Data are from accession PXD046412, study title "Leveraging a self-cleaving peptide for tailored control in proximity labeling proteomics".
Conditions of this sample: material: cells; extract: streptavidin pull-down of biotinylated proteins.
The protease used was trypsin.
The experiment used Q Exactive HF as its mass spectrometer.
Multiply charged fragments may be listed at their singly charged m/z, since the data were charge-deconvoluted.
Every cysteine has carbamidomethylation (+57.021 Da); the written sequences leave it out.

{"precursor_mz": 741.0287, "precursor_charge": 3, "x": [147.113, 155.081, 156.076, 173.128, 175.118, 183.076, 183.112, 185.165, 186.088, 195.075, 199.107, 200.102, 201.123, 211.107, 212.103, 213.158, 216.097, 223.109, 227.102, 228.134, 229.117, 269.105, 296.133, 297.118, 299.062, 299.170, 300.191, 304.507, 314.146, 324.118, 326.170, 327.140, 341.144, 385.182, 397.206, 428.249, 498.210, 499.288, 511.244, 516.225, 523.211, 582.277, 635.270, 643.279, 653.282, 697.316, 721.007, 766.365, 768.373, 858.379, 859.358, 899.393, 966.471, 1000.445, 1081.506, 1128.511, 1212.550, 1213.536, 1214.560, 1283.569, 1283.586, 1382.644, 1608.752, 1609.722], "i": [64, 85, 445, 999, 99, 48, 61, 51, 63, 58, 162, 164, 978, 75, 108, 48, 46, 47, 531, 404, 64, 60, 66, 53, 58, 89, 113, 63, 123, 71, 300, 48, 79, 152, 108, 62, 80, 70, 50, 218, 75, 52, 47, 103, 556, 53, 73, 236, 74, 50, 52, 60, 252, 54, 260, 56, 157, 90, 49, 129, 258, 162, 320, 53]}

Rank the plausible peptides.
{"SLVQANPEVAMDSIIHMTQH": 0.99}

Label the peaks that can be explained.
173.128 is a2, 201.123 is b2, 653.282 is y5, 227.102 is internal PE, 156.076 is y1, 228.134 is internal VQ, 1608.752 is y14, 326.170 is internal PEV, 1081.506 is y9, 1283.586 is y11, 966.471 is y8, 766.365 is y6, 516.225 is y4, 200.102 is internal QA, 199.107 is internal PE-28, 1382.644 is y12, 1212.550 is y10, 385.182 is y3, 314.146 is internal QAN, 300.191 is b3, 212.103 is internal NP, 397.206 is internal PEVA, 299.170 is internal VQA, 498.210 is y4-18, 341.144 is internal NPE, 211.107 is internal EV-18, 499.288 is b5, 229.117 is internal EV, 186.088 is internal AN, 428.249 is b4, 183.112 is b2-18, 269.105 is internal HM, 185.165 is internal LV-28, 327.140 is y5^2, 213.158 is internal LV, 635.270 is y5-18

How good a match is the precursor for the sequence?
Calc. m/z 741.0295, error -1.1 ppm.